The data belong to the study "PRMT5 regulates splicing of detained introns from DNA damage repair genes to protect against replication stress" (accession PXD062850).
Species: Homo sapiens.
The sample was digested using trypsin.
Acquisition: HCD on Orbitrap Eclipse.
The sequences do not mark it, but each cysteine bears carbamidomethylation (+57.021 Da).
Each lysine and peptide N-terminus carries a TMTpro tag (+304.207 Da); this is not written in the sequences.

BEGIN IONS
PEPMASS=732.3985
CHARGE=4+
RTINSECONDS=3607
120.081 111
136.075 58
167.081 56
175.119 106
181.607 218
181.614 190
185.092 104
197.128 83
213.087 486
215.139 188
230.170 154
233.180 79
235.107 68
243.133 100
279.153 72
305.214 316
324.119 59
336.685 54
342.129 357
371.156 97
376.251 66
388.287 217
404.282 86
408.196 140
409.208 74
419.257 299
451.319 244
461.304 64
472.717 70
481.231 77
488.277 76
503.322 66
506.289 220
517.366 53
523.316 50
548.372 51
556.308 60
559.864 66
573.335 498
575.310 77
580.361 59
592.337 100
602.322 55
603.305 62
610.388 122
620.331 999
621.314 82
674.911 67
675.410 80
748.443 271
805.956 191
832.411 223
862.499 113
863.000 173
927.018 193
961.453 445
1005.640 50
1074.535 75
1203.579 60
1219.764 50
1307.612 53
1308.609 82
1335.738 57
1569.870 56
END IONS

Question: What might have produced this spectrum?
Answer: NSNPDEIEIDFETLKPSTLR
Match confidence: 99%

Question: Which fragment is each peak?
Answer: 175.119 [y1], 573.335 [y5], 1005.640 [y6], 503.322 [y6 2+], 559.864 [y7 2+], 1219.764 [y8], 610.388 [y8 2+], 674.911 [y9 2+], 748.443 [y10 2+], 805.956 [y11 2+], 862.499 [y12 2+], 927.018 [y13 2+], 419.257 [b1], 506.289 [b2], 620.331 [b3], 832.411 [b5], 961.453 [b6], 1074.535 [b7], 1203.579 [b8], 556.308 [y5-NH3], 488.277 [b2-H2O], 602.322 [b3-H2O], 603.305 [b3-NH3], 592.337 [a3], 167.081 [int PS-H2O], 185.092 [int PS], 197.128 [int TL-H2O], 213.087 [int PD], 215.139 [int TL], 243.133 [int EI], 324.119 [int PDE-H2O], 342.129 [int PDE], 120.081 [F immonium], 305.214 [intact tag], 675.410 [y9 2+ 13C], 863.000 [y12 2+ 13C]

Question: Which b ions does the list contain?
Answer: b1, b2, b3, b5, b6, b7 and b8.

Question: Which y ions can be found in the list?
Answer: y1, y5, y6, y7, y8, y9, y10, y11, y12 and y13.

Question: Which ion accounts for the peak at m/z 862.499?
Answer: That's y12 2+ at m/z 862.499, in other words the last 12 residues (IDFETLKPSTLR), charge 2+.

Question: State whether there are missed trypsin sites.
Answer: No.